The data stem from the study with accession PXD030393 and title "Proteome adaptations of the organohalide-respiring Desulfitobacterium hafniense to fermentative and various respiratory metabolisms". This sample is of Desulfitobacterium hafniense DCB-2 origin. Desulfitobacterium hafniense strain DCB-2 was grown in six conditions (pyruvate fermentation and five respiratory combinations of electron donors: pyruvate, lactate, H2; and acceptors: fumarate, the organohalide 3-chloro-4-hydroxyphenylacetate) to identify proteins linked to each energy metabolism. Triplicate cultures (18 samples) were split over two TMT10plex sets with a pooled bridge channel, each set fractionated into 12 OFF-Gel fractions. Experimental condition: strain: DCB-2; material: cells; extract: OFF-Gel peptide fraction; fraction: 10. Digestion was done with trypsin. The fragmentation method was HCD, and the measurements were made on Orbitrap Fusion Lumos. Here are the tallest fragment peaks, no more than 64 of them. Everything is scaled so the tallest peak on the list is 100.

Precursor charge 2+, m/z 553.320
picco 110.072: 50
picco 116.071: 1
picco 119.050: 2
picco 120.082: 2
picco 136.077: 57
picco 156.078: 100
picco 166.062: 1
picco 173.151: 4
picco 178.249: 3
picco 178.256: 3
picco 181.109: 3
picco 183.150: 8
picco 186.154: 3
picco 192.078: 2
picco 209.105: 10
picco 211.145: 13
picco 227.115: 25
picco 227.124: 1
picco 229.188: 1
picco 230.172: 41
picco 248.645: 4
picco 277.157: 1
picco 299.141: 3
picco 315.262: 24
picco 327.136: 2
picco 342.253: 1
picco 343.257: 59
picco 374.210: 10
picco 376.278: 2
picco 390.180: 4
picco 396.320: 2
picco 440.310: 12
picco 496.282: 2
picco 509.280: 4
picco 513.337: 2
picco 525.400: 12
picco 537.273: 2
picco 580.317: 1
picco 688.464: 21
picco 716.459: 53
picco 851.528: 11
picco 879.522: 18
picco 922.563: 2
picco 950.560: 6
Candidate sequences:
#1 [+229.1629]-LPLYYAH (very likely)
Chemical formula: C52[13C]4H81N10[15N]O12
Calculated mass: 1104.6171 Da
Bond coverage: 5 of 6
Taxon: Desulfitobacterium hafniense
Precursor neutral mass: 1104.625 Da
Specificity: one end was not made by the enzyme
Explained peaks: 110.07 [imm(H)]; 136.08 [imm(Y)]; 156.08 [y1]; 183.15 [int(PL-CO)]; 209.11 [y2-H2O]; 211.15 [int(PL)]; 227.12 [y2]; 230.17 [cleaved tag]; 277.16 [int(LY)]; 299.14 [int(YY-CO)]; 315.26 [a1]; 327.14 [int(YY)]; 343.26 [b1]; 374.21 [int(PLY)]; 390.18 [y3]; 440.31 [b2]; 525.40 [a3]; 537.27 [int(PLYY)]; 688.46 [a4]; 716.46 [b4]; 851.53 [a5]; 879.52 [b5]; 922.56 [a6]; 950.56 [b6]